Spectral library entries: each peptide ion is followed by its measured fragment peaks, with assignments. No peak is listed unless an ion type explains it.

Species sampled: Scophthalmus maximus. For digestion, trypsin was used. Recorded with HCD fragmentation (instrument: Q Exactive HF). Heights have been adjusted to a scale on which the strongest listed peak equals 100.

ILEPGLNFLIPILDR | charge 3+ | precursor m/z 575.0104
120.081 <38%> F immonium; 175.119 <21%> y1
183.148 <4%> int. IP-28; 199.179 <17%> a2
211.144 <7%> int. IP; 227.176 <11%> b2
307.187 <28%> y5(2+); 382.209 <9%> int. PGLN
403.230 <11%> y3; 510.290 <3%> b5
516.319 <7%> y4; 613.365 <100%> y5
642.360 <7%> int. PGLNFL; 726.451 <16%> y6
737.422 <13%> b7; 839.528 <8%> y7
867.469 <4%> b8-17; 884.486 <22%> b8
997.569 <9%> b9
Est. probability: 99%

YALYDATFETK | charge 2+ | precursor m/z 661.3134
120.081 <17%> F immonium; 129.102 <26%> y1-18
130.086 <13%> y1-17; 136.076 <100%> Y immonium
147.113 <23%> y1; 207.112 <49%> a2
235.108 <69%> b2; 248.160 <9%> y2
348.192 <13%> b3; 524.273 <8%> y4
625.321 <11%> y5; 696.355 <20%> y6
811.384 <51%> y7; 974.446 <54%> y8
1087.540 <37%> y9; 1158.567 <16%> y10
Est. probability: 90%

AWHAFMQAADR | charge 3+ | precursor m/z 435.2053
110.071 <15%> H immonium; 120.081 <49%> F immonium
158.092 <8%> y1-17; 175.119 <100%> y1
290.146 <6%> y2; 361.184 <21%> y3
395.184 <13%> b3; 432.218 <36%> y4
466.215 <11%> b4; 543.252 <25%> y5-17
560.273 <11%> y5; 613.287 <15%> b5
Est. probability: 99%